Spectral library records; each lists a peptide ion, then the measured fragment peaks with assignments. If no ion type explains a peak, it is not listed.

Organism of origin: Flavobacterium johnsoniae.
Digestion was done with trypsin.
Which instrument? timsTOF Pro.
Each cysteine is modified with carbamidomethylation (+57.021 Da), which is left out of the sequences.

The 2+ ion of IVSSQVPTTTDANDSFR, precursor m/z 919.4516
<pre>
300.19 : 6 (b3)
303.13 : 3 (int SSQ)
402.19 : 9 (int VSSQ)
497.27 : 3 (b5-H2O)
515.28 : 32 (b5)
596.34 : 14 (b6-H2O)
612.78 : 6 (y11^2)
614.35 : 85 (b6)
638.29 : 3 (y5)
711.41 : 3 (b7)
812.45 : 3 (b8)
813.37 : 6 (y15^2)
824.35 : 3 (y7)
895.48 : 5 (b9-H2O)
910.94 : 15 (precursor-NH3^2)
925.40 : 6 (y8)
1127.50 : 6 (y10)
1224.55 : 100 (y11)
1323.63 : 7 (y12)
1837.89 : 80 (precursor)
</pre>
Reliability: 99%

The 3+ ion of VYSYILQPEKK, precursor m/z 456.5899
<pre>
275.21 : 36 (y2)
332.16 : 8 (b3-H2O)
364.19 : 9 (int SYI)
386.24 : 9 (y3-H2O)
501.31 : 100 (y4)
611.35 : 15 (y5-H2O)
612.33 : 45 (y5-NH3)
634.85 : 9 (y10^2)
742.45 : 25 (y6)
855.53 : 14 (y7)
1105.63 : 9 (y9)
</pre>
Reliability: 99%